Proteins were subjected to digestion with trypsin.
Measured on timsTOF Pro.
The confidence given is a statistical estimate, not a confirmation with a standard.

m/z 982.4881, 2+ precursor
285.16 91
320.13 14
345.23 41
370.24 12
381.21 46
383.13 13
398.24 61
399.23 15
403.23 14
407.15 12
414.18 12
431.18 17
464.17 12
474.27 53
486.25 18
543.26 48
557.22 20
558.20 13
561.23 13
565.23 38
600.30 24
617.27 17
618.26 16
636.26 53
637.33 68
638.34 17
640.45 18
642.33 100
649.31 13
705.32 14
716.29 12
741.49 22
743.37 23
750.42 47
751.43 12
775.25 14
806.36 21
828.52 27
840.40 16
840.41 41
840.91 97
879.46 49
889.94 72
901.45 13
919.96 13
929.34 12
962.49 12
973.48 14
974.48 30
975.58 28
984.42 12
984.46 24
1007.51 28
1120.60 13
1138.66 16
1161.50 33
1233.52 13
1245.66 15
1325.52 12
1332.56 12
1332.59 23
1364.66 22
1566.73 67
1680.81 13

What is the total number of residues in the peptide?
17 amino acid residues.

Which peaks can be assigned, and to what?
y3+ = 345.23, y4+ = 474.27, y5+ = 637.33, y6+ = 750.42, y7+ = 879.46, y8+ = 1007.51, y9+ = 1120.60, y11+ = 1364.66, y13+ = 1566.73, y14++ = 840.41, y15++ = 889.94, b3+ = 285.16, b4+ = 398.24, b6+ = 600.30, b4-NH3+ = 381.21, p-H2O++ = 973.48

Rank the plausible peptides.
{"GQVLN[Deamidated]SDELQELYEGLR": "95%"}

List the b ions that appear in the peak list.
b3, b4 and b6.

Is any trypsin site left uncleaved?
Zero.

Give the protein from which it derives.
Pyridoxal kinase (PDXK, O00764), residues 54 to 70.

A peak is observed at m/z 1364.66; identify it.
Identity of m/z 1364.66: y11+ - the last 11 residues (DELQELYEGLR), charge 1+.